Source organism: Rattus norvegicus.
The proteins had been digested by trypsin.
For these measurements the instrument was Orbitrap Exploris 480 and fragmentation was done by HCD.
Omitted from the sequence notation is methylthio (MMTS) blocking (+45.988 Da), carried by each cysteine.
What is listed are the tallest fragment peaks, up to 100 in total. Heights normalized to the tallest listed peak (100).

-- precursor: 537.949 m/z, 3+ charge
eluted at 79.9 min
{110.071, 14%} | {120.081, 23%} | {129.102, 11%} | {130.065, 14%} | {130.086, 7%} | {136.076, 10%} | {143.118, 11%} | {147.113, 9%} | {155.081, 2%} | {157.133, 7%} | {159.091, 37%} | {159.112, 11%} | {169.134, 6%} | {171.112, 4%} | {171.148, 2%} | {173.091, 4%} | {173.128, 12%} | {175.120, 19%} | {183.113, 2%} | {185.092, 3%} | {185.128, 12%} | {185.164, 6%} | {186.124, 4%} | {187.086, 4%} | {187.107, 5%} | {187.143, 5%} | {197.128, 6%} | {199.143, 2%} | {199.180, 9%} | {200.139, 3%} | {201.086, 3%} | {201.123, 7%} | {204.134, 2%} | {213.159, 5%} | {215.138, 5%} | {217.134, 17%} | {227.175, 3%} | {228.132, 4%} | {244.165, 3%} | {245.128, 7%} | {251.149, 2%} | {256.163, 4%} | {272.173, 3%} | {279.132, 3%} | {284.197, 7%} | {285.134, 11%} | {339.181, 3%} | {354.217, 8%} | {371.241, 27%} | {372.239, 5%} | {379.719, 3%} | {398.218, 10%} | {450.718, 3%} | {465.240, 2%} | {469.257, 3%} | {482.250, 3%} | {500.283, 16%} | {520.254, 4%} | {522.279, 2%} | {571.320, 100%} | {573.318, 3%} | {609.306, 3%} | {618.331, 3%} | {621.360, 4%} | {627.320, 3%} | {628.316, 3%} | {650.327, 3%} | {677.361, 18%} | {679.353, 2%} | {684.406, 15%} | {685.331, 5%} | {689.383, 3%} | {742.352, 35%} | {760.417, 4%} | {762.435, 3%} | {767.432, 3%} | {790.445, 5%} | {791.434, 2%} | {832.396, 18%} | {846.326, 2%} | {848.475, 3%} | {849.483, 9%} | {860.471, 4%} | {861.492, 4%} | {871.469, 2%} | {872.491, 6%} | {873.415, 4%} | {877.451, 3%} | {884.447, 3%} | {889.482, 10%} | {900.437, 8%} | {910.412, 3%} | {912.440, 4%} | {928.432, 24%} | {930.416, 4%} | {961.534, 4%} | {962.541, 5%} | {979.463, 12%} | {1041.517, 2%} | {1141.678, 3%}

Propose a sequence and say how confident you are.
FHLASADWIAEPVR
Reliability: 99%

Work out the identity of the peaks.
110.071  Imm-H
120.081  Imm-F
157.133  LA-CO internal
159.091  Imm-W
169.134  PV-CO internal
173.091  AE-CO internal
175.120  y1
185.128  LA internal
186.124  y3(2+)
197.128  PV internal
201.086  AE internal
251.149  HL internal
285.134  b2
354.217  y3-NH3
371.241  y3
398.218  b3
469.257  b4
500.283  y4
571.320  y5
627.320  b6
684.406  y6
742.352  b7
900.437  a8
928.432  b8
1041.517  b9

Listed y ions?
y1, y3, y4, y5 and y6.